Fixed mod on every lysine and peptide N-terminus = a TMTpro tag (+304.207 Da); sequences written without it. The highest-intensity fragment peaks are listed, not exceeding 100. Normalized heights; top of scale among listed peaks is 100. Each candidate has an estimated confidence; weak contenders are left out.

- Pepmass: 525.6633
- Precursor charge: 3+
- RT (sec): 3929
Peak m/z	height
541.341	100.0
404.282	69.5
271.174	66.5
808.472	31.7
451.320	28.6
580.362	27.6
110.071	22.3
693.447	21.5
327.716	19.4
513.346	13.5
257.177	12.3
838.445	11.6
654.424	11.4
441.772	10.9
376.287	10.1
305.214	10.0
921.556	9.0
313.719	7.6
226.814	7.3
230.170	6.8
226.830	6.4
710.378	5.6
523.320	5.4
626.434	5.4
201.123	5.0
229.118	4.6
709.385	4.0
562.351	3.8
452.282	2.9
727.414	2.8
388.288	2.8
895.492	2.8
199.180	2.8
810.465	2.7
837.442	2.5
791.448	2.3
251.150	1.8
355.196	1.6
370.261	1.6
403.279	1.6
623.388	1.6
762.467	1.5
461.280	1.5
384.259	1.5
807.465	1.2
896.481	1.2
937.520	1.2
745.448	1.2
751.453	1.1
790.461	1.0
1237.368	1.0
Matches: {"VHIIN(deam)LEK": "99%"}
Modifications: deamidation on N5
Elemental formula: C60[13C]14H125N13[15N]4O19
Cleavages seen: 7 of 7
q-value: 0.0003
Neutral mass: 1573.968 Da
Order taken from the database: none
Peak annotations:
- 451.32: y(1) +K
- 580.36: y(2) +E
- 693.45: y(3) +L
- 808.47: y(4) +N(deam)
- 921.56: y(5) +I
- 461.28: y(5) 2+
- 404.28: b(1) +V
- 541.34: b(2) +H
- 271.17: b(2) 2+
- 654.42: b(3) +I
- 327.72: b(3) 2+
- 384.26: b(4) 2+ +I
- 441.77: b(5) 2+ +N(deam)
- 562.35: y(2)-H2O
- 790.46: y(4)-H2O
- 791.45: y(4)-NH3
- 376.29: a(1)
- 513.35: a(2)
- 626.43: a(3)
- 201.12: int(IN(deam)-CO)
- 229.12: int(IN(deam))
- 251.15: int(HI)
- 110.07: immonium H
- 305.21: intact tag

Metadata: enzyme=trypsin. The measurements were made on Orbitrap Fusion Lumos.